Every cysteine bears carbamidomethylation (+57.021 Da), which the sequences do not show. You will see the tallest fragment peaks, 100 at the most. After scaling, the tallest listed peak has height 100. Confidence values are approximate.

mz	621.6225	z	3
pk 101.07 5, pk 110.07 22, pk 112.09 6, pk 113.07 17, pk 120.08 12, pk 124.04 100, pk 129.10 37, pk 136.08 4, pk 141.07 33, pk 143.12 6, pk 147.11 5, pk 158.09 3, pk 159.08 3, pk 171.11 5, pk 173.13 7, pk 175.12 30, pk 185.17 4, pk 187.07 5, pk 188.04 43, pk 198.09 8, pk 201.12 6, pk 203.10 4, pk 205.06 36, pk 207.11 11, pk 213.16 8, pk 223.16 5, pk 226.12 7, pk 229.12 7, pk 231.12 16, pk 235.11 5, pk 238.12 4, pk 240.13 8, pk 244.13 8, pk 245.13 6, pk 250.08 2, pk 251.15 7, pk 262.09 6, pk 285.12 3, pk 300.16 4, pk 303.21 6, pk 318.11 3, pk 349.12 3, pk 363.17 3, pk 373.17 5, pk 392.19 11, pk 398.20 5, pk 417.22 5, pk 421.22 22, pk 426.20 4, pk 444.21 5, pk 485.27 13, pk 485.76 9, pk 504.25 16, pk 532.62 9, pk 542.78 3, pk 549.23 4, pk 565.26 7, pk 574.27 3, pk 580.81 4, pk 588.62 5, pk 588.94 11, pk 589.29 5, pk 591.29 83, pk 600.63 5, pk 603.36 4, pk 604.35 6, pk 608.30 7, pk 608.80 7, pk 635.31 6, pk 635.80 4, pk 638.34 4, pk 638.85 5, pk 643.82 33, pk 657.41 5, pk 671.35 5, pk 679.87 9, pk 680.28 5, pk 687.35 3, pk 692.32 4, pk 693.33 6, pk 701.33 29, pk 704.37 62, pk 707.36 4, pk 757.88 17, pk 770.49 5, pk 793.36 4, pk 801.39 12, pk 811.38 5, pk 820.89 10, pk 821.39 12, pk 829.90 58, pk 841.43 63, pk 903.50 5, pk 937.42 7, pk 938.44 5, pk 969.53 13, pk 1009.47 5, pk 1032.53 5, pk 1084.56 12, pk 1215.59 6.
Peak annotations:
175.12	y1
417.22	y3
504.25	y4
591.29	y5
704.37	y6
841.43	y7
421.22	y7++
969.53	y8
485.27	y8++
1084.56	y9
542.78	y9++
1215.59	y10
608.30	y10++
643.82	y11++
701.33	y12++
757.88	y13++
801.39	y14++
829.90	y15++
205.06	b2
262.09	b3
349.12	b4
158.09	y1-NH3
574.27	y5-NH3
687.35	y6-NH3
635.31	y11-NH3++
820.89	y15-H2O++
821.39	y15-NH3++
141.07	b2-CH4SO
198.09	b3-CH4SO
285.12	b4-CH4SO
398.20	b5-CH4SO
159.08	int. DA-CO
173.13	int. SL-CO
187.07	int. DA
201.12	int. SL
223.16	int. HL-CO
229.12	int. LD
244.13	int. DK
251.15	int. HL
300.16	int. LDA
318.11	int. DAM
373.17	int. GSLD
101.07	imm. Q
110.07	imm. H
112.09	imm. R-NH3
608.80	y10++ isotope
Suggested sequence: GM[+15.9949]GSLDAMDKHLSSQNR (99%)
Modified residues: oxidation on M2 | Chemical formula: C73H123N25O28S2 | Error: +2.5 ppm | Cleavages seen: 14 of 16 | Protein's organism: Homo sapiens | Measured neutral mass: 1861.846 Da | Order taken from the database: G1-M2, Q15-N16

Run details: Derived from Homo sapiens. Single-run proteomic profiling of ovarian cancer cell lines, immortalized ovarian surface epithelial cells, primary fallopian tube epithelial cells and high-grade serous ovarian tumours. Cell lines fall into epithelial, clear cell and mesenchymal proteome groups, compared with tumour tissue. The sample: material: cell line; strain: PEO1. Protease: trypsin. Precursors were fragmented using HCD.